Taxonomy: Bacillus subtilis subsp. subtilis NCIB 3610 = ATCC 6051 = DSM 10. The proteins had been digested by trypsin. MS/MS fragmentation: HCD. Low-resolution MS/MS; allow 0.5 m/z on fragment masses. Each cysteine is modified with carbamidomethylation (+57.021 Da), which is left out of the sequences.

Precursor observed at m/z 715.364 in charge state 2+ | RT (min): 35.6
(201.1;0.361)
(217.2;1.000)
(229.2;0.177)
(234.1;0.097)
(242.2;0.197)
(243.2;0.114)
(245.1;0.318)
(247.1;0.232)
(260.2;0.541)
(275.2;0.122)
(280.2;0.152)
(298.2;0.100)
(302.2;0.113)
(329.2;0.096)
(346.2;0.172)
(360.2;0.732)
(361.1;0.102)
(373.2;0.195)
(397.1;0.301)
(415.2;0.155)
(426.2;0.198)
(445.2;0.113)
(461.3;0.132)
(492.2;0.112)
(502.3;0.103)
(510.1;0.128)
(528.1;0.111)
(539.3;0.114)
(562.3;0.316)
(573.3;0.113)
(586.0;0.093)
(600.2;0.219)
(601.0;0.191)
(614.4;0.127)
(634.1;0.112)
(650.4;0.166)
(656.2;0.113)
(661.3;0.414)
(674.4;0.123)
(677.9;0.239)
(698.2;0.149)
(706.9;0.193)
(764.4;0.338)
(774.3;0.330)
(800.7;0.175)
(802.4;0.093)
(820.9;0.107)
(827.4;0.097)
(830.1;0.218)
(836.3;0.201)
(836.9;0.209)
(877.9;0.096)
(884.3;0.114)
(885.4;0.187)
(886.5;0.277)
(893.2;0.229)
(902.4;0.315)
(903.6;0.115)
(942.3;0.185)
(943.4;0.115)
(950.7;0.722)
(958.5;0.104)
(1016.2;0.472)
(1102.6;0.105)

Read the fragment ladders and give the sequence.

Precursor m/z = 715.364, charge = 2+, neutral mass = 1428.713 Da.

The y series is read from the C-terminus and starts from water plus a proton (19.018):
y2 275.2: +256.2 = perhaps K/Q + K/Q
y3 346.2: +71.0 = A
y4 461.3: +115.1 = D
y5 562.3: +101.0 = T
y6 661.3: +99.0 = V
y7 774.3: +113.0 = L/I
y8 902.4: +128.1 = K/Q
y10 1102.6: +200.2 = possibly A + E, or L/I + S, or T + V (order not shown)
The gap from the last y ion to the whole peptide (MH+) is 327.1, which corresponds to a gap, not read here

For the b series, read from the N-terminus and start from a proton (1.007):
b 415.2: +414.2 = a gap, not read here
b 528.1: +112.9 = L/I
b 656.2: +128.1 = K/Q

From b 415.2, y 1102.6 and the neutral mass: 87.1 = S

Together the steps give [gap 327.1]SL(K/Q)LVTDA[gap 256.2], with each open stretch written as its mass. Each L may be isoleucine.

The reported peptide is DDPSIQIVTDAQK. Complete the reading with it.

The gap of 327.1 is DDP, calculated 327.107.
The gap of 256.2 is QK, calculated 256.154.
Total: 1428.710 Da calculated, 1428.713 Da from the precursor.

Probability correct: 99%
Peak identities:
275.2: y2
329.2: y3-NH3
346.2: y3
397.1: b4-H2O
415.2: b4
461.3: y4
510.1: b5-H2O
528.1: b5
562.3: y5
656.2: b6
661.3: y6
774.3: y7
885.4: y8-NH3
902.4: y8
903.6: y8 M+1
1102.6: y10